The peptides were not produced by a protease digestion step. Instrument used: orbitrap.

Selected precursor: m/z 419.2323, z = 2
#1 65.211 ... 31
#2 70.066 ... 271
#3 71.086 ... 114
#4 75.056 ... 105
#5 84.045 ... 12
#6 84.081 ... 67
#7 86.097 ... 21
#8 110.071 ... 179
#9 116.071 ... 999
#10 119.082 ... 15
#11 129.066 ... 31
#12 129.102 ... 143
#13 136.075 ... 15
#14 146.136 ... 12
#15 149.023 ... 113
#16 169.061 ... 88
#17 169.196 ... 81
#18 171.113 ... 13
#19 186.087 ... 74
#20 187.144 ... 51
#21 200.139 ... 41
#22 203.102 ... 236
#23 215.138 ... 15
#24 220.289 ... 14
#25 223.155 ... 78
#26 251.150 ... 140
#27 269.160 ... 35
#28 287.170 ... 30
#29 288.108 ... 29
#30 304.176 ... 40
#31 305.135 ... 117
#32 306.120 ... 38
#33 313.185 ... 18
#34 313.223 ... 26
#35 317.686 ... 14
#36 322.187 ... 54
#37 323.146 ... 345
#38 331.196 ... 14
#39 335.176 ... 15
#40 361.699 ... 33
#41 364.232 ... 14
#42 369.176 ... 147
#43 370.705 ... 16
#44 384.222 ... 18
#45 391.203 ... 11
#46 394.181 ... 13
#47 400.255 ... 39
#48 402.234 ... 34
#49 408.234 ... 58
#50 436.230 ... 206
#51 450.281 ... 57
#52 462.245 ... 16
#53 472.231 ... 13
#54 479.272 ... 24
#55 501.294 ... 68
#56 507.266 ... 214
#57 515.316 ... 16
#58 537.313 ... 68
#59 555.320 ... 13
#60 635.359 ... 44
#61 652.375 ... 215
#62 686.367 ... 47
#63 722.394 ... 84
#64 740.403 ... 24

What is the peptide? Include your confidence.
GQHIAKSP
Certainty: confident

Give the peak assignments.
{"70.066": "immonium P", "84.045": "immonium Q-NH3", "84.081": "immonium K-NH3", "86.097": "immonium L/I", "110.071": "immonium H", "116.071": "y1", "169.061": "b2-NH3", "186.087": "b2", "200.139": "internal-AK", "203.102": "y2", "223.155": "internal-HI-CO", "251.150": "internal-HI", "269.160": "internal-AKS-H2O", "287.170": "internal-AKS", "305.135": "b3-H2O", "306.120": "b3-NH3", "313.185": "y3-H2O", "313.223": "internal-IAK", "317.686": "y6-H2O++", "322.187": "internal-HIA", "323.146": "b3", "331.196": "y3", "361.699": "b7++", "384.222": "y4-H2O", "400.255": "internal-IAKS", "402.234": "y4", "408.234": "a4", "436.230": "b4", "450.281": "internal-HIAK", "479.272": "a5", "507.266": "b5", "515.316": "y5", "635.359": "b6", "652.375": "y6", "722.394": "b7"}